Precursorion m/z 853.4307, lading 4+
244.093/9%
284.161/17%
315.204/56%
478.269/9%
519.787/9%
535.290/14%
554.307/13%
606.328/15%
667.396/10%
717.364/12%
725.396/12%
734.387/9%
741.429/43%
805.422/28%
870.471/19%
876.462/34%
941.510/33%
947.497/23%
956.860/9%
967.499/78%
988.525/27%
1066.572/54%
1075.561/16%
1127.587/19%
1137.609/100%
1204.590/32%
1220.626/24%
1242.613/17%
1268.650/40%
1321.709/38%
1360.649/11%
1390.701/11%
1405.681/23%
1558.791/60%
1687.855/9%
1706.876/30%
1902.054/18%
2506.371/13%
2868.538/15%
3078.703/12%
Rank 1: VIGHFINEGVAMVGEGIEPASVEQAAAQAGYPAK (high)
Modifications: none | Calculated mass: 3409.6976 Da | Precursor error: -1.2 ppm | Intensity explained: 66% | Cleavages seen: 18 of 33 | Source protein: Fatty acid oxidation complex subunit alpha (fadJ1, A0ABY3YWH7) | Residues: 509-542 | Precursor neutral mass: 3409.694 Da
What each peak is:
int. NE 244.09
y3 315.20
y4 478.27
y5 535.29
b5 554.31
y6 606.33
b6 667.40
y7-NH3 717.36
y7 734.39
y8 805.42
y9 876.46
y10 947.50
b9 967.50
b10 1066.57
y11 1075.56
b11 1137.61
y12 1204.59
y26-NH3++ 1242.61
b12 1268.65
y14 1390.70
y16 1558.79
b17-NH3 1706.88

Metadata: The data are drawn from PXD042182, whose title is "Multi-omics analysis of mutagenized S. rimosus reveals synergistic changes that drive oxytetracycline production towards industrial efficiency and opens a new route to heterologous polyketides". The sample was obtained from Streptomyces rimosus subsp. rimosus. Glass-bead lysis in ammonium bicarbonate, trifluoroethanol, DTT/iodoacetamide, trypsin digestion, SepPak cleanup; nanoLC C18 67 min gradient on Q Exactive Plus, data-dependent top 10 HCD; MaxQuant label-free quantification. Recorded for this sample: material: cells. Peptides were produced with trypsin as the protease. Charge deconvolution was applied to those fragments whose charge was readable.